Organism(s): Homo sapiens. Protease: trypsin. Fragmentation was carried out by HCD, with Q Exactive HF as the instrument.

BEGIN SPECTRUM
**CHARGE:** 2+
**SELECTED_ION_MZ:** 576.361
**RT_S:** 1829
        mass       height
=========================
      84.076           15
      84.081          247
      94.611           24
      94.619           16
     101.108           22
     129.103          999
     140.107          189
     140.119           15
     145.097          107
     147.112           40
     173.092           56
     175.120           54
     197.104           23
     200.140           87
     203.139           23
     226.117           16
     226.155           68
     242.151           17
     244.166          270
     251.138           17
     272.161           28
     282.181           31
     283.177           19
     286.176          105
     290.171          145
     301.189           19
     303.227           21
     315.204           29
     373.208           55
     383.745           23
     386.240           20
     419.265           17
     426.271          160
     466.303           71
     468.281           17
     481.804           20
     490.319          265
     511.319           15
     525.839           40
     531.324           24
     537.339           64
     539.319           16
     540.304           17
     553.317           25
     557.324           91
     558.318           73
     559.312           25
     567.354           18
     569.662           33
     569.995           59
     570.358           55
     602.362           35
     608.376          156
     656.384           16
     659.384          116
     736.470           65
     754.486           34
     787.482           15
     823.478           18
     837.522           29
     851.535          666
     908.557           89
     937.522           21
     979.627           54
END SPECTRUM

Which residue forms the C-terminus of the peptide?
Residue: lysine (K).

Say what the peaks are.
[(147.112, "y1"), (244.166, "y2"), (315.204, "y3"), (386.240, "y4"), (570.358, "y5"), (754.486, "y6"), (851.535, "y7"), (426.271, "y7^2"), (979.627, "y8"), (490.319, "y8^2"), (525.839, "y9^2"), (173.092, "b2"), (301.189, "b3"), (383.745, "b6^2"), (837.522, "b7"), (419.265, "b7^2"), (908.557, "b8"), (129.103, "y1-18"), (226.155, "y2-18"), (481.804, "y8-17^2"), (283.177, "b3-18"), (145.097, "a2"), (567.354, "precursor-18^2"), (466.303, "internal PK[Propionyl]K[Propionyl]"), (537.339, "internal PK[Propionyl]K[Propionyl]A"), (608.376, "internal PK[Propionyl]K[Propionyl]AA"), (84.081, "imm K-17"), (101.108, "imm K")]

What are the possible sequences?
* TAKPK[Propionyl]K[Propionyl]AAPK | 0.90

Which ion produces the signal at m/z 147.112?
m/z 147.112: y1, the last residue (K), charge 1+.

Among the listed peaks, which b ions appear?
b2, b3, b6, b7 and b8.

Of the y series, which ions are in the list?
y1, y2, y3, y4, y5, y6, y7, y8 and y9.